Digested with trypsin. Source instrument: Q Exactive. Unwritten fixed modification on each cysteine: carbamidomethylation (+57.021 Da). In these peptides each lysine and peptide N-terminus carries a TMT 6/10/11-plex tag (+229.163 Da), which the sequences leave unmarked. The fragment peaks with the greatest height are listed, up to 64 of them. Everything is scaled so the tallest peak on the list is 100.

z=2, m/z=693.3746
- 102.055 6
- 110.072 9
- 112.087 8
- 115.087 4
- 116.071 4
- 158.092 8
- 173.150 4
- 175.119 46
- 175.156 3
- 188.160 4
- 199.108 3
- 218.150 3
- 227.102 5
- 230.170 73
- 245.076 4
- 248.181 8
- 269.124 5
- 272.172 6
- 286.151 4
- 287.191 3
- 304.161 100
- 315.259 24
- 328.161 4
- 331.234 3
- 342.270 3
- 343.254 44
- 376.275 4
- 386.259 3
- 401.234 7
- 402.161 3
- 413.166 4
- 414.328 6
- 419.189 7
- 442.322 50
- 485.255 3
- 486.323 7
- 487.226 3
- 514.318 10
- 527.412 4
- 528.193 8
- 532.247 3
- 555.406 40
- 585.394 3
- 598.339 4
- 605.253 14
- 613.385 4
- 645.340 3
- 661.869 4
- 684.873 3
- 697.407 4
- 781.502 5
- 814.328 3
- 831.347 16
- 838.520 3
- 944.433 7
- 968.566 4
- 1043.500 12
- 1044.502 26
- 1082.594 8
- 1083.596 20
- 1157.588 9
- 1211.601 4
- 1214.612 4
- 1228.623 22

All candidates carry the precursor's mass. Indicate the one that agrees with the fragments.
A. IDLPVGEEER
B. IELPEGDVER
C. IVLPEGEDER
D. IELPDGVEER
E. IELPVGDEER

C

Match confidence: 99%
Fragment annotation:
y2	304.161
tag ion	230.170
b2	442.322
y1	175.119
b1	343.254
b3	555.406
a1	315.259
y7	831.347
y5	605.253
y9	1043.500
imm. R-NH3	112.087
b8	1082.594
internal PEGED	528.193
y1-NH3	158.092
y8	944.433
y3	419.189
imm. E	102.055
a2	414.328
b5	781.502
internal PE	227.102
internal ED	245.076
a3	527.412
internal PEGE	413.166
y2-H2O	286.151
y7-NH3	814.328
b6	838.520
internal PE-CO	199.108
y3-NH3	402.161